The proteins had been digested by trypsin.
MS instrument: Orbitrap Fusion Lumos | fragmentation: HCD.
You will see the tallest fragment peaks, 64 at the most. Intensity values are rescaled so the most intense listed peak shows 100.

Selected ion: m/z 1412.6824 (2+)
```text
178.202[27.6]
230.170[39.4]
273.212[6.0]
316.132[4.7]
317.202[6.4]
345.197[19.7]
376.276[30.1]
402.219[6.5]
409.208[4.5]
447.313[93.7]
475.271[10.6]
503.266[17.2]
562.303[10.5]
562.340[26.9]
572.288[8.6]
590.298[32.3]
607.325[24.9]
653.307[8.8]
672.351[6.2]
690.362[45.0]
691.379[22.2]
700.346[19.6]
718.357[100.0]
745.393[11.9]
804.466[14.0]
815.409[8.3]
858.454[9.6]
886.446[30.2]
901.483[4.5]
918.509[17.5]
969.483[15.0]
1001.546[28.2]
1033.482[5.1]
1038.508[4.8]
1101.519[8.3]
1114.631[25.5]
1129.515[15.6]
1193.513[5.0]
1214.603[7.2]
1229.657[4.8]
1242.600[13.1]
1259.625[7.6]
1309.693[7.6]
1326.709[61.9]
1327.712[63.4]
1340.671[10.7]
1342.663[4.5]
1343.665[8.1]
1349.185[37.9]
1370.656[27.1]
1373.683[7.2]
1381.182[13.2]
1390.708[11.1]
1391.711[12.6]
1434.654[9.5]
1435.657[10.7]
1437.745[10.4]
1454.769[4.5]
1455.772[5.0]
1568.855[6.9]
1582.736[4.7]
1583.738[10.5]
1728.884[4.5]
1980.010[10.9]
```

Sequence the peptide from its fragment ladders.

The precursor's neutral mass is 2823.350 Da, given m/z 1412.6824 and charge 2+.

For the y series, read from the C-terminus and start from water plus a proton (19.018):
y1 376.276: +357.258 = K(+229.16)
y2 447.313: +71.037 = A
y3 562.340: +115.027 = D
y4 691.379: +129.039 = E
y5 804.466: +113.087 = L/I
y6 918.509: +114.043 = N
y(n) 1390.708: +472.199 = a gap, not read here
Step from the final y ion to the whole peptide (MH+): 1433.65 = a gap, not read here

With a proton (1.007) as the starting point, the b ladder from the N-terminus reads:
b1 345.197: +344.190 = D with the terminal +229.16
b2 402.219: +57.022 = G
b3 503.266: +101.047 = T
b4 590.298: +87.032 = S
b5 718.357: +128.059 = Q
b6 815.409: +97.052 = P
b7 886.446: +71.037 = A
b8 1033.482: +147.036 = M(+15.99)
b9 1193.513: +160.031 = C(+57.02)
b11 1434.654: +241.141 = a mass that would fit L/I + Q

Together the steps give (+229.16)-DGTSQPAM(+15.99)C(+57.02){241.141}{472.199}NLEDAK(+229.16), with each open stretch written as its mass. Mass does not tell L from I, so L stands for either.

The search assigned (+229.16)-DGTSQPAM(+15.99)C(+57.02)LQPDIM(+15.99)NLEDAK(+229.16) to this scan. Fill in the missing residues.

Gap 241.141 -> LQ (241.143)
Gap 472.199 -> PDIM(+15.99) (472.199)
Peptide mass: 2823.349 Da (calculated).

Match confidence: 99%
Identified fragments: b5 = 718.357, y2 = 447.313, y10-CH4SO isotope = 1327.712, y10-CH4SO = 1326.709, a5 = 690.362, tag ion = 230.170, b4 = 590.298, b7 = 886.446, y1 = 376.276, y7-CH4SO = 1001.546, b11-CH4SO = 1370.656, y3 = 562.340, y8-CH4SO = 1114.631, y4 = 691.379, b1 = 345.197, b5-H2O = 700.346, y6 = 918.509, b3 = 503.266, b9-CH4SO = 1129.515, b8-CH4SO = 969.483, y5 = 804.466, b10-CH4SO = 1242.600, y10 isotope = 1391.711, y10 = 1390.708, b11 isotope = 1435.657, a3 = 475.271, a4 = 562.303, a7 = 858.454, b11 = 1434.654, b4-H2O = 572.288, b6 = 815.409, y10-NH3 = 1373.683, b2 = 402.219, a1 = 317.202, b8 = 1033.482, y11-CH4SO isotope = 1455.772, b9 = 1193.513, y9-CH4SO = 1229.657, int PAM(+15.99) = 316.132, b13-CH4SO = 1582.736, y11-CH4SO = 1454.769, y6-NH3 = 901.483